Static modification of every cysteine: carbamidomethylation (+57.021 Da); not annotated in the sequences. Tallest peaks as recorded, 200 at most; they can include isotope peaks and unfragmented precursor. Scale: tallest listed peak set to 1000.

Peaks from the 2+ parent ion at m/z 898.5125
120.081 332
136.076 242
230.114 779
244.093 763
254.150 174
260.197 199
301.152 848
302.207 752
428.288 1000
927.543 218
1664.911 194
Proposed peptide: TQAINELVGTLVEPALK - fairly high, 90%
PTMs: none
Monoisotopic mass: 1795.0091 Da
Intensity explained: 65%
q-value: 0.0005
Taxon: Phaeodactylum tricornutum
Measured neutral mass: 1795.010 Da
What each peak is: 230.114 b2, 244.093 internal-NE, 260.197 y2, 301.152 b3, 428.288 y4

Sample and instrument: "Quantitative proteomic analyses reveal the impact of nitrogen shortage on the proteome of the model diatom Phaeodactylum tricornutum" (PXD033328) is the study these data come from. organism=Phaeodactylum tricornutum. Sample conditions: strain: Pt1 CCMP2561; material: cells; time: 7 days. The sample was digested using trypsin. Precursors were fragmented using HCD; instrument: Q Exactive HF.